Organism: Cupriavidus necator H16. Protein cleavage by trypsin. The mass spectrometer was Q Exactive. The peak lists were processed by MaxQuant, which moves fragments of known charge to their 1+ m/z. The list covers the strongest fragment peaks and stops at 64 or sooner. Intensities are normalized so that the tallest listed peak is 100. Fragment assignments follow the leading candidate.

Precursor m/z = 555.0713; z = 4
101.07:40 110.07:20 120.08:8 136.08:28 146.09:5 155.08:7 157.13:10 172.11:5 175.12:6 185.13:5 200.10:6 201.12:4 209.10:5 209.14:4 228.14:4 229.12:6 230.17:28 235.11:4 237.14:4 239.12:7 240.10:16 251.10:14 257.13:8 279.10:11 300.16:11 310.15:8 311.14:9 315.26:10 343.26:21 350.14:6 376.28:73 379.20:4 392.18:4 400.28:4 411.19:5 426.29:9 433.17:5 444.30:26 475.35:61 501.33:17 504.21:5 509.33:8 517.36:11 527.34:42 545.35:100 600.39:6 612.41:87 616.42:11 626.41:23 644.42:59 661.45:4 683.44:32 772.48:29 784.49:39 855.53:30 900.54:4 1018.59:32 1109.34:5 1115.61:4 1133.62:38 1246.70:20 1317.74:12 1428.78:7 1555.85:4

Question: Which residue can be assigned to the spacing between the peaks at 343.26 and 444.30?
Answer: The spacing of 101.04 matches threonine (T), whose residue mass is 101.05.

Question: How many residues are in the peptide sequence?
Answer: Residue count: 16.

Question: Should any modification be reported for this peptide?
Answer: Yes, the peptide has a TMT 6/10/11-plex tag on the N-terminus and a TMT 6/10/11-plex tag on K16.

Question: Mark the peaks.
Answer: 376.28 y1; 475.35 y2; 612.41 y3; 683.44 y4; 784.49 y5; 855.53 y6; 1018.59 y7; 1133.62 y8; 1246.70 y9; 1317.74 y10; 343.26 b1; 444.30 b2; 545.35 b3; 644.42 b4; 772.48 b5; 900.54 b6; 1115.61 y8-H2O; 1428.78 y11-NH3; 1555.85 y12-H2O; 426.29 b2-H2O; 527.34 b3-H2O; 626.41 b4-H2O; 315.26 a1; 517.36 a3; 616.42 a4; 157.13 int AI-CO; 172.11 int QA-CO; 185.13 int AI; 200.10 int QA; 201.12 int TV; 209.10 int AH; 209.14 int HV-CO; 228.14 int VQ; 229.12 int ID; 235.11 int YA; 237.14 int HV; 251.10 int DY-CO; 257.13 int QQ; 279.10 int DY; 300.16 int AID; 310.15 int TAH; 350.14 int DYA; 392.18 int IDY; 101.07 Imm-Q; 110.07 Imm-H; 136.08 Imm-Y; 230.17 intact tag

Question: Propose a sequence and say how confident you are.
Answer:
1. (+229.16)-ITTVQQAIDYATAHVK(+229.16) [0.99]

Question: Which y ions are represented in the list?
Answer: y1, y2, y3, y4, y5, y6, y7, y8, y9 and y10.